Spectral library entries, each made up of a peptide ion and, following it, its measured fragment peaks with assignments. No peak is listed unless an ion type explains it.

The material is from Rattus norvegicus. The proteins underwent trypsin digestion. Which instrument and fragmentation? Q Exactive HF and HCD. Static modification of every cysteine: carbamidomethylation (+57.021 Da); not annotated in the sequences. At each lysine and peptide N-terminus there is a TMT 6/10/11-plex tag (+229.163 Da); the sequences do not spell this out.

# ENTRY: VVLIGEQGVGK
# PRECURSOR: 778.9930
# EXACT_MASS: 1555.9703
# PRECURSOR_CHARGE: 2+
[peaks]
101.072 / 8 immonium Q; 230.171 / 100 whole tag; 301.244 / 18 a1+; 329.239 / 47 b1+; 376.276 / 58 y1+; 428.308 / 41 b2+; 433.298 / 26 y2+; 541.392 / 47 b3+; 589.392 / 16 y4+; 654.476 / 31 b4+;
711.503 / 7 b5+; 717.448 / 13 y5+; 840.546 / 12 b6+; 846.485 / 8 y6+; 903.512 / 50 y7+; 1016.594 / 23 y8+; 1124.690 / 7 b9+; 1129.684 / 22 y9+; 1228.751 / 18 y10+
Match confidence: 99%